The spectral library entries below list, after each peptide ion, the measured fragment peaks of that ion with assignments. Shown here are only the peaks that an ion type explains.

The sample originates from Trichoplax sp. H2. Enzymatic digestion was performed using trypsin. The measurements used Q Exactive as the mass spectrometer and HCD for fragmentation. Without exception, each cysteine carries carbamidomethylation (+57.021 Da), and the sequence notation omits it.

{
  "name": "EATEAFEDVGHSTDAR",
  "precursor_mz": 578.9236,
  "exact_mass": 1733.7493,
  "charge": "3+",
  "mz": [1233.542, 1086.480, 957.432, 842.415, 767.841, 743.342, 717.319, 708.310, 686.320, 652.796, 643.789, 617.278, 549.263, 543.744, 534.737, 484.202, 479.223, 463.181, 462.230, 441.171, 421.709, 413.167, 412.702, 392.144, 372.176, 348.155, 343.662, 334.658, 330.145, 302.133, 284.123, 277.117, 249.123, 246.155, 245.076, 231.097, 229.128, 219.112, 213.087, 203.102, 201.087, 191.118, 187.071, 183.076, 175.119, 173.092, 120.081],
  "intensity": [1, 4, 9, 8, 2, 31, 6, 5, 11, 26, 4, 28, 16, 14, 6, 2, 13, 5, 4, 4, 11, 6, 1, 10, 8, 2, 8, 1, 1, 16, 15, 8, 7, 100, 1, 22, 2, 7, 11, 14, 13, 11, 2, 24, 9, 29, 24],
  "ann": ["y11", "y10", "y9", "y8", "y14²⁺", "y7", "y13²⁺", "y13-H2O²⁺", "y6", "y12²⁺", "y12-H2O²⁺", "y11²⁺", "y5", "y10²⁺", "y10-H2O²⁺", "b5-H2O", "y9²⁺", "internal AFED", "y4", "internal HSTD", "y8²⁺", "b4-H2O", "y8-H2O²⁺", "internal FED", "y7²⁺", "internal EAF", "y6²⁺", "y6-H2O²⁺", "internal EAF-H2O", "b3", "b3-H2O", "internal FE", "internal FE-CO", "y2", "internal ED", "internal TE", "y2-NH3", "internal AF", "internal TE-H2O", "internal TE-CO", "b2", "internal AF-CO", "internal DA", "b2-H2O", "y1", "a2", "immonium F"]
}
P(correct): 0.99

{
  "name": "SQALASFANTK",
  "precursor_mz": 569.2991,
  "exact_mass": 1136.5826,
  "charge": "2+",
  "mz": [922.505, 851.457, 738.376, 667.343, 580.306, 433.239, 362.201, 287.134, 270.108, 216.098, 199.071, 198.087, 185.128, 157.133, 147.113, 130.086, 129.102, 120.081, 101.071, 86.097, 84.081, 84.045],
  "intensity": [28, 18, 34, 33, 11, 14, 13, 64, 12, 100, 11, 4, 5, 5, 11, 6, 70, 29, 5, 38, 61, 4],
  "ann": ["y9", "y8", "y7", "y6", "y5", "y4", "y3", "b3", "b3-NH3", "b2", "b2-NH3", "b2-H2O", "internal AL", "internal AL-CO", "y1", "y1-NH3", "y1-H2O", "immonium F", "immonium Q", "immonium L/I", "immonium K-NH3", "immonium Q-NH3"]
}
P(correct): 0.99

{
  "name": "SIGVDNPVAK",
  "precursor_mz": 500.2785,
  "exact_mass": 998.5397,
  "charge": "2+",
  "mz": [799.430, 643.347, 528.316, 414.272, 258.145, 201.124, 173.129, 130.087, 129.103, 87.056, 86.097, 72.081],
  "intensity": [23, 4, 2, 3, 7, 16, 100, 2, 3, 4, 25, 3],
  "ann": ["y8", "y6", "y5", "y4", "b3", "b2", "a2", "y1-NH3", "y1-H2O", "immonium N", "immonium L/I", "immonium V"]
}
P(correct): 0.99

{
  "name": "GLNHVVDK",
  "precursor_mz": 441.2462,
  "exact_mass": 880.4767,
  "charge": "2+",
  "mz": [711.388, 521.279, 460.275, 432.732, 422.213, 356.192, 351.177, 347.678, 262.139, 252.108, 244.131, 171.113, 147.113, 143.118, 130.087, 129.102, 110.072, 87.056, 86.097, 84.081, 72.081],
  "intensity": [7, 9, 7, 7, 10, 10, 8, 19, 30, 5, 5, 17, 65, 93, 43, 95, 78, 10, 91, 100, 28],
  "ann": ["y6", "b5", "y4", "precursor-NH3²⁺", "b4", "y6²⁺", "internal NHV", "y6-NH3²⁺", "y2", "internal NH", "y2-H2O", "b2", "y1", "a2", "y1-NH3", "y1-H2O", "immonium H", "immonium N", "immonium L/I", "immonium K-NH3", "immonium V"]
}
P(correct): 0.98

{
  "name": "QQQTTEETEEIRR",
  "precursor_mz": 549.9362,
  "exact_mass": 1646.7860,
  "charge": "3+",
  "mz": [696.341, 687.830, 632.312, 581.787, 543.933, 531.264, 466.744, 402.221, 287.177, 240.097, 239.114, 175.119],
  "intensity": [25, 23, 41, 25, 100, 16, 9, 16, 4, 17, 6, 19],
  "ann": ["y11²⁺", "y11-NH3²⁺", "y10²⁺", "y9²⁺", "precursor-H2O³⁺", "y8²⁺", "y7²⁺", "y6²⁺", "y4²⁺", "b2-NH3", "b2-H2O", "y1"]
}
P(correct): 0.99